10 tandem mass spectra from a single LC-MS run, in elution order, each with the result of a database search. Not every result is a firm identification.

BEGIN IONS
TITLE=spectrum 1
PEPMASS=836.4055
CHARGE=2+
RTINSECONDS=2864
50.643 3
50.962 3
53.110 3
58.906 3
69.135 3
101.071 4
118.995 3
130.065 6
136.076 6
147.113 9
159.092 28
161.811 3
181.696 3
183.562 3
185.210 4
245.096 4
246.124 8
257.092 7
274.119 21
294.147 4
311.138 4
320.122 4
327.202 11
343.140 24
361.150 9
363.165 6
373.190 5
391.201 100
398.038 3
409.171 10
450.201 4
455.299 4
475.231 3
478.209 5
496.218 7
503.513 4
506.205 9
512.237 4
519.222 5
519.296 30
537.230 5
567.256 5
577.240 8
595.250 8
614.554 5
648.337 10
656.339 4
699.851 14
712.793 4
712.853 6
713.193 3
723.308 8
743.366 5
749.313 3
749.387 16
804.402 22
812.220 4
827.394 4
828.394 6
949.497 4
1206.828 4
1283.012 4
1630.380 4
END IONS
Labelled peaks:
101.071  Imm-Q
136.076  Imm-Y
147.113  y1
159.092  Imm-W
245.096  internal PM(+15.99)
246.124  a2
274.119  b2
294.147  y2
327.202  y3-CH4SO
343.140  b3-H2O
361.150  b3
363.165  internal YAQ
373.190  y3-H2O
391.201  y3
409.171  internal SSYA
450.201  internal SYAQ
455.299  y4-CH4SO
506.205  b4-H2O
519.296  y4
567.256  a5
577.240  b5-H2O
595.250  b5
648.337  y5
656.339  y11++
699.851  y12++
723.308  b6
743.366  y13++
749.387  y6
804.402  precursor-CH4SO++
827.394  precursor-H2O++
949.497  y8
Candidates, best first:
1. WSSYAQSLTEKPM(+15.99)K | 99%
Matched intensity: 75%; Protein match: 5-methyltetrahydropteroyltriglutamate--homocysteine S-methyltransferase (CNAG_01890, J9VXF1); Location: 544-557; Protein's organism: Cryptococcus neoformans

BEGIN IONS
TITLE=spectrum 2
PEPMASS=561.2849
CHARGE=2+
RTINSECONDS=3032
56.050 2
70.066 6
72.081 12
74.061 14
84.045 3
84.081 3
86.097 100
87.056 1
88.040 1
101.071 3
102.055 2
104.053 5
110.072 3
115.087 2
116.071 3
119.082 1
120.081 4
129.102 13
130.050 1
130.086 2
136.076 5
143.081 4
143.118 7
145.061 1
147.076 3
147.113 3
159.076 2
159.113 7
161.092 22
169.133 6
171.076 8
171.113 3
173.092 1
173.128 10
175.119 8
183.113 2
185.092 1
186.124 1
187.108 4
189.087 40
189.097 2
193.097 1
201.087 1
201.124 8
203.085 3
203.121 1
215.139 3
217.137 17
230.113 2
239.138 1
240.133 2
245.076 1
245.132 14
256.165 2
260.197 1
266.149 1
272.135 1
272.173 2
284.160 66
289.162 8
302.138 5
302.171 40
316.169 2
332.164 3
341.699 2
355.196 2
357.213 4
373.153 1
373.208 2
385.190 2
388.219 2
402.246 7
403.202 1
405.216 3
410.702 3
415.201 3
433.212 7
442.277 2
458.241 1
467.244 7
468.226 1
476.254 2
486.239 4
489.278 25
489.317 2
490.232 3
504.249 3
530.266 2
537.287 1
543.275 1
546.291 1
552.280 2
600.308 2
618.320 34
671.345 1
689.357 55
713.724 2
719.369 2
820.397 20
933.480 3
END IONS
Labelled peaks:
74.061  a1
84.045  Imm-E-H2O
86.097  Imm-L/I
87.056  Imm-N
102.055  Imm-E
104.053  Imm-M
161.092  a2
171.076  b2-H2O
173.092  internal AE-CO
173.128  internal SL-CO
175.119  y1
183.113  internal SL-H2O
189.087  b2
201.087  internal AE
201.124  internal SL
203.085  internal MA
217.137  internal LM-CO
245.132  internal LM
272.135  y2-NH3
284.160  b3-H2O
289.162  y2
302.171  b3
316.169  internal LMA
332.164  internal SLM
402.246  y3
403.202  internal SLMA
405.216  a4
410.702  y7++
415.201  b4-H2O
433.212  b4
458.241  y8-H2O++
467.244  y8++
476.254  a5
486.239  b5-H2O
489.278  y4
504.249  b5
552.280  precursor-H2O++
600.308  y5-H2O
618.320  y5
671.345  y6-H2O
689.357  y6
820.397  y7
933.480  y8
Candidates, best first:
1. TSLMAESINR | 99%
Matched intensity: 77%; Protein match: Phosphoribosylformylglycinamidine synthase (CNAG_04192, J9VWG3); Location: 671-680; Protein's organism: Cryptococcus neoformans

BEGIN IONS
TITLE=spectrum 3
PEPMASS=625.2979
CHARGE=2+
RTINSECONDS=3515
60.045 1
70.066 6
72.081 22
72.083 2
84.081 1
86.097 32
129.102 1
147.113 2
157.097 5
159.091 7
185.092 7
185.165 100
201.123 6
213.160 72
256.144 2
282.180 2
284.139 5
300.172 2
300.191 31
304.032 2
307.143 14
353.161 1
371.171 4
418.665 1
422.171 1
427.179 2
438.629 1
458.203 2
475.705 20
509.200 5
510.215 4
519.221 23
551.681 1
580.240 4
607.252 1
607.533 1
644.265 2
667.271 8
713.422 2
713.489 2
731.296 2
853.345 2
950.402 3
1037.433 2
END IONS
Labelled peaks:
60.045  Imm-S
70.066  Imm-P
72.081  Imm-V
84.081  Imm-K-NH3
86.097  Imm-L/I
129.102  y1-H2O
147.113  y1
157.097  internal SP-CO
159.091  Imm-W
185.092  internal SP
185.165  a2
201.123  internal IS
213.160  b2
256.144  internal PW-CO
282.180  b3-H2O
284.139  internal PW
300.191  b3
307.143  y2
353.161  internal SPW-H2O
371.171  internal SPW
418.665  y7-NH3++
422.171  y3
427.179  y7++
458.203  internal SPWS
475.705  y8++
509.200  y4
510.215  y9-H2O++
519.221  y9++
580.240  y5
644.265  internal PWSASD
667.271  y6
853.345  y7
950.402  y8
1037.433  y9
Candidates, best first:
1. VISPWSASDC(+57.02)K | 99%
Matched intensity: 96%; Protein match: Pyruvate dehydrogenase E1 component subunit beta (CNAG_05059, J9VJC0); Location: 210-220; Protein's organism: Cryptococcus neoformans

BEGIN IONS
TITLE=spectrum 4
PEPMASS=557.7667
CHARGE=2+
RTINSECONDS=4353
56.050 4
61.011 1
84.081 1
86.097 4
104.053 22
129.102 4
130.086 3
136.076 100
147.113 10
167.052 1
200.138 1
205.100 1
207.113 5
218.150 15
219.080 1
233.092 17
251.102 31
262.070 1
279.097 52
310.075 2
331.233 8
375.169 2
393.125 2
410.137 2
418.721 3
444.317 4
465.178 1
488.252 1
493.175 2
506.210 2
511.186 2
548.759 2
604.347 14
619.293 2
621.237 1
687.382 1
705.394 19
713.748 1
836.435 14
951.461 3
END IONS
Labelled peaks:
84.081  Imm-K-NH3
86.097  Imm-L/I
104.053  Imm-M
129.102  y1-H2O
130.086  y1-NH3
136.076  Imm-Y
147.113  y1
200.138  y2-H2O
218.150  y2
251.102  a2
279.097  b2
331.233  y3
375.169  internal TC(+57.02)I
393.125  internal MTC(+57.02)
410.137  b3
418.721  y7++
444.317  y4
488.252  internal TC(+57.02)II
493.175  b4-H2O
506.210  internal MTC(+57.02)I
511.186  b4
548.759  precursor-H2O++
604.347  y5
687.382  y6-H2O
705.394  y6
836.435  y7
951.461  y8
Candidates, best first:
1. YDMTC(+57.02)IIAK | 99%
Matched intensity: 89%; Protein match: dTDP-4-dehydrorhamnose reductase (CNAG_03725, J9VII7); Location: 238-246; Protein's organism: Cryptococcus neoformans

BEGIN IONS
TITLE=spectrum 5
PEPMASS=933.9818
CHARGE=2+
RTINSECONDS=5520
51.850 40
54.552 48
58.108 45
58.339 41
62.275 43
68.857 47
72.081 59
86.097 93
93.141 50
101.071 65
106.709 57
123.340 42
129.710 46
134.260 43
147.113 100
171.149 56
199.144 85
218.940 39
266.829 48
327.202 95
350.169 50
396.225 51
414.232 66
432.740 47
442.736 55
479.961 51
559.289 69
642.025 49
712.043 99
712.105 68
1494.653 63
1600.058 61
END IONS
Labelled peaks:
72.081  Imm-V
86.097  Imm-L/I
101.071  Imm-Q
147.113  y1
171.149  a2
199.144  b2
327.202  b3
350.169  internal SYV
396.225  b4-H2O
414.232  b4
559.289  b5-H2O
Candidates, best first:
1. VVQSYVFLGADAGGNEIK | 60%

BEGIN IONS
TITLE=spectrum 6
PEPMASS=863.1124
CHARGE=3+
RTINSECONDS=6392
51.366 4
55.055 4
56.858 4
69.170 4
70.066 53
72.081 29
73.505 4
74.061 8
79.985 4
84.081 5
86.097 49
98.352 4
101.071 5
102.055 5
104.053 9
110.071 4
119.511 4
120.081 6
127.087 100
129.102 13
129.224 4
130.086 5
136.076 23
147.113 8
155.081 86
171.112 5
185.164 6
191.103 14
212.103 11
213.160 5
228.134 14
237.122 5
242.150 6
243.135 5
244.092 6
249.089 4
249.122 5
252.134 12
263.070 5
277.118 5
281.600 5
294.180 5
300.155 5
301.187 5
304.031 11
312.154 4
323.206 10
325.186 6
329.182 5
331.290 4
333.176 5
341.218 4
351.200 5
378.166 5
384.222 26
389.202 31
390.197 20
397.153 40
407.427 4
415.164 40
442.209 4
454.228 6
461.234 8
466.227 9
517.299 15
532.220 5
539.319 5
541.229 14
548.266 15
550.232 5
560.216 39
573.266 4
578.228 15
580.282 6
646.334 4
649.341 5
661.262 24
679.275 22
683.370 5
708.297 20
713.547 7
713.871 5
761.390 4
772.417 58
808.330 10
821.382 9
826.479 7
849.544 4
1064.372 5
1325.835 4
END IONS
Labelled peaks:
70.066  Imm-P
72.081  Imm-V
74.061  y1++
84.081  Imm-K-NH3
86.097  Imm-L/I
101.071  Imm-Q
102.055  Imm-E
110.071  Imm-H
127.087  a2
129.102  y1-H2O
130.086  y1-NH3
147.113  y1
155.081  b2
185.164  internal LV-CO
212.103  internal PN
213.160  internal LV
228.134  internal NL
242.150  internal QL
243.135  internal LE
244.092  internal GAD
252.134  b3
294.180  internal PPV
312.154  internal PVD
323.206  a4
325.186  internal PNL
333.176  y3
341.218  internal LVQ
351.200  b4
390.197  y4
454.228  internal PNLE
461.234  y5
466.227  b5
548.266  y6
649.341  b13++
708.297  y7
713.871  b14++
821.382  y8
Candidates, best first:
1. GPPVDSLAHVPNLELVQLC(+57.02)SAGADK | 99%
Matched intensity: 50%; Protein match: Oxidoreductase (CNAG_04955, J9VL98); Location: 72-96; Protein's organism: Cryptococcus neoformans

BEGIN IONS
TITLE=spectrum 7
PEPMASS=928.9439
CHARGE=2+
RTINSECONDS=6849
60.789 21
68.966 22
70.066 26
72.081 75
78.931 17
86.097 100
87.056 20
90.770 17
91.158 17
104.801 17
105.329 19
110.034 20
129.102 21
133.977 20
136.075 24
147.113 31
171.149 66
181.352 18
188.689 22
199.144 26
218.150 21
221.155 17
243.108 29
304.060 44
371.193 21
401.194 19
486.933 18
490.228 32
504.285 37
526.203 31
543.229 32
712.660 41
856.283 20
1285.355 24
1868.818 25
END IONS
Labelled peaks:
70.066  Imm-P
86.097  Imm-L/I
87.056  Imm-N
129.102  y1-H2O
147.113  y1
243.108  b3
504.285  y4
526.203  b5-NH3
543.229  b5
Candidates, best first:
1. GANWNPLDWANNPM(+15.99)LK | 90%
Matched intensity: 32%; Protein match: Uncharacterized protein (CNAG_04801, J9W087); Location: 63-78; Protein's organism: Cryptococcus neoformans

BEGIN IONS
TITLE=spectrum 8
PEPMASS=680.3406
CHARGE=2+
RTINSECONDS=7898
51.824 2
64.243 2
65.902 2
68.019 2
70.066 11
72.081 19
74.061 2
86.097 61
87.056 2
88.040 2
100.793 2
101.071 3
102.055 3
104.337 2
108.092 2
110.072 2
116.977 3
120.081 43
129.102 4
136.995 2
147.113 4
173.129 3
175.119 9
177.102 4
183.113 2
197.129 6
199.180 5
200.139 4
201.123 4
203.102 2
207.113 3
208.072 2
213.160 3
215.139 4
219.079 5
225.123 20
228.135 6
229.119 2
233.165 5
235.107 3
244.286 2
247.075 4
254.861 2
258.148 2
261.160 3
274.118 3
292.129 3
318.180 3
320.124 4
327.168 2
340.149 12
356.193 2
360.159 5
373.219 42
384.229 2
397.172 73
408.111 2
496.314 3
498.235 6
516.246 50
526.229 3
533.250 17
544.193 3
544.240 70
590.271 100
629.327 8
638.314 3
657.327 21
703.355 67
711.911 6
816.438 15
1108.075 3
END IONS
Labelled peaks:
70.066  Imm-P
72.081  Imm-V
86.097  Imm-L/I
88.040  Imm-D
110.072  Imm-H
129.102  y1-H2O
147.113  y1
360.159  internal MLD
516.246  a4
526.229  b4-H2O
544.240  b4
629.327  a5
657.327  b5
703.355  y7
816.438  y8
Candidates, best first:
1. M(+15.99)KHMLDASSPVK | 35%
2. MKHM(+15.99)LDASSPVK | 25%
The peaks do not settle the modification site.

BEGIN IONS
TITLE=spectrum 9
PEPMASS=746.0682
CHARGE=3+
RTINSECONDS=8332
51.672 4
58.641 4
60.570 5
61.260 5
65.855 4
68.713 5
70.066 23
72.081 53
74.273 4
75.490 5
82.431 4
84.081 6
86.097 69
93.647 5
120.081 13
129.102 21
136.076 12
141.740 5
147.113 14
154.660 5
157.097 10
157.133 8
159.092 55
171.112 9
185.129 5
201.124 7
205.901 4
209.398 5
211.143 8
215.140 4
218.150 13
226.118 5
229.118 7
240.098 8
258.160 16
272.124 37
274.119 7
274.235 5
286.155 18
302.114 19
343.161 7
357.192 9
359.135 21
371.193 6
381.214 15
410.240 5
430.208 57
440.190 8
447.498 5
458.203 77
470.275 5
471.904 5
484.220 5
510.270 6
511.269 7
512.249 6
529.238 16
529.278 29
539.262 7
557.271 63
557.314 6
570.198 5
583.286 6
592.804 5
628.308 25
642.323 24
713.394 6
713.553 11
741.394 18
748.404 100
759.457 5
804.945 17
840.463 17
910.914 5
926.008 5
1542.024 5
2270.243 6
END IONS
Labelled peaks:
70.066  Imm-P
72.081  Imm-V
84.081  Imm-K-NH3
86.097  Imm-L/I
129.102  a2
136.076  Imm-Y
147.113  y1
157.097  b2
157.133  internal AL-CO
159.092  Imm-W
171.112  internal VA
185.129  internal AL
201.124  y2-NH3
211.143  internal LP
218.150  y2
226.118  internal PGA
258.160  internal WV-CO
272.124  b3
274.119  internal DW-CO
286.155  internal WV
302.114  internal DW
357.192  internal WVA
359.135  internal GDW
381.214  y3
430.208  a4
440.190  b4-H2O
458.203  b4
470.275  internal WVAL
529.278  a5
539.262  b5-H2O
557.271  b5
628.308  b6
713.394  a7
741.394  b7
748.404  y16++
804.945  y17++
840.463  y18++
Candidates, best first:
1. VGDWVALPGAGGGLGHLAVQYAK | 90%
Matched intensity: 78%

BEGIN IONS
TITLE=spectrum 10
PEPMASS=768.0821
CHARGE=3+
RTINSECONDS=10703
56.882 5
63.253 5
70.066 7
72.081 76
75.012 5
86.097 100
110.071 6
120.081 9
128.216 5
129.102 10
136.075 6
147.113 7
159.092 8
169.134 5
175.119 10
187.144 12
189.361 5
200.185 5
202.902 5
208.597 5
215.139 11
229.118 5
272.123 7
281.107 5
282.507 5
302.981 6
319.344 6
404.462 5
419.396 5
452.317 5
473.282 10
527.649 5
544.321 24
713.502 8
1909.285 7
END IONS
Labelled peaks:
70.066  Imm-P
72.081  Imm-V
86.097  Imm-L/I
120.081  Imm-F
175.119  y1
187.144  a2
215.139  b2
229.118  internal DL
272.123  internal GVD
473.282  y4
544.321  y5
Candidates, best first:
1. LTPSTIEFDLVGVDASIANALR | 60%

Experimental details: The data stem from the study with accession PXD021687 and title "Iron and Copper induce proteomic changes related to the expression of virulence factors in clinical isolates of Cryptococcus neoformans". The sample comes from Cryptococcus neoformans VNI. Conditions of this sample: strain: clinical isolate 2807 (VNI); material: cytoplasmic protein extract of yeast cells; medium: minimal medium. Peptides were produced with trypsin as the protease. Mass spectrometer used: Q Exactive HF.